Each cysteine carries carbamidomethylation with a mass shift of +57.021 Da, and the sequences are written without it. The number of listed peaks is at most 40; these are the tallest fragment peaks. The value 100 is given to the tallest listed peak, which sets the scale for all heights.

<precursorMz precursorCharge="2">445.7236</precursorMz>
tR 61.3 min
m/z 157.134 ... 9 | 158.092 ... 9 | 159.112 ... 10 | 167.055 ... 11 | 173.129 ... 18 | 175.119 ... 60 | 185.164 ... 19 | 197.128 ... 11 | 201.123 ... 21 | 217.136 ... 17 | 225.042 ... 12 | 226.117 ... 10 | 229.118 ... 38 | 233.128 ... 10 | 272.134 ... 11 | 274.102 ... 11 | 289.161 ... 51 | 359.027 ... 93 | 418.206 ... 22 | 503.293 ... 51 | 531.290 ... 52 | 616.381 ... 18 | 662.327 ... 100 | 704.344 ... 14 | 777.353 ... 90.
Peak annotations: y1 175.12, y2 289.16, y3 418.21, y4 531.29, y5 662.33, y6 777.35, b2 229.12, y1-NH3 158.09, y2-NH3 272.13, a2 201.12
Proposed peptide: IDMIENR
Posterior probability: 95%
Elemental formula: C36H63N11O13S; Calculated mass: 889.4328 Da; Precursor error: -0.1 ppm; Matched intensity: 59%; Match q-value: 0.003; Neutral mass: 889.433 Da; Residues the ladder does not order: none

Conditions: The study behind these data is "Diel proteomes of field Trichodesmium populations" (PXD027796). Experimental condition: organism: Trichodesmium; material: colonies of mixed morphology; setting: open ocean surface, subtropical Atlantic; extract: SDS protein extract, tryptic digest. The protease here was trypsin. Spectrometer: Q Exactive HF.